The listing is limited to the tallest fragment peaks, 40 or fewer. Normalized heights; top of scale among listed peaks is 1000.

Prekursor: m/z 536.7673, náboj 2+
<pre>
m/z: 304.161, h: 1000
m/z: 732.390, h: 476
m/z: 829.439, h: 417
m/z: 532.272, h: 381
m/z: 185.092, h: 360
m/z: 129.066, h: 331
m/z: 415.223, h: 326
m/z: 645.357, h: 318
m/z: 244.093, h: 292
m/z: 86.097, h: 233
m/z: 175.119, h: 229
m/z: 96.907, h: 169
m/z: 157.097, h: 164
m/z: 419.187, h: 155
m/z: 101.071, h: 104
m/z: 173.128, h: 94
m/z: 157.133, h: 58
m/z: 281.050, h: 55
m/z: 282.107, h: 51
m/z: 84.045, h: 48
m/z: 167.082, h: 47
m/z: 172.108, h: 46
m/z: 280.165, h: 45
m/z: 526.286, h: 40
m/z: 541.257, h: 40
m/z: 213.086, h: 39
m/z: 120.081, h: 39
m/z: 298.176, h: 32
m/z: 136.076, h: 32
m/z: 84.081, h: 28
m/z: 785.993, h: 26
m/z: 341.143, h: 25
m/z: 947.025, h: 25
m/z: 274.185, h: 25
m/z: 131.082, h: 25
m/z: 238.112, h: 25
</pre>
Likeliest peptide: AGDPSILDER [99%]
Chemical formula: C44H73N13O18
Theoretical neutral mass: 1071.5197 Da
Error: +0.4 ppm
Backbone bonds with an ion: 8 of 9
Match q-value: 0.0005
Observed mass: 1071.520 Da
Ion assignments:
- 175.119: y1
- 304.161: y2
- 419.187: y3
- 532.272: y4
- 645.357: y5
- 732.390: y6
- 829.439: y7
- 415.223: y7(2+)
- 129.066: b2
- 244.093: b3
- 341.143: b4
- 541.257: b6
- 101.071: a2
- 157.097: internal-PS-CO
- 167.082: internal-PS-H2O
- 185.092: internal-PS
- 213.086: internal-DP
- 280.165: internal-PSI-H2O
- 298.176: internal-PSI
- 526.286: internal-PSILD
- 84.045: immonium E-H2O
- 86.097: immonium L/I

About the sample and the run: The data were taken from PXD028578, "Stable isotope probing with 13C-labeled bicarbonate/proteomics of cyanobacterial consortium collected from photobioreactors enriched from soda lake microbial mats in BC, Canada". This sample is of Phormidium sp. OSCR origin. Sample conditions: material: cell pellet; treatment: 13C-bicarbonate (2% 13C); setting: stirred photobioreactor, 16:8 h light:dark. Protease used: trypsin. The instrument was Q Exactive, and the fragmentation method was HCD.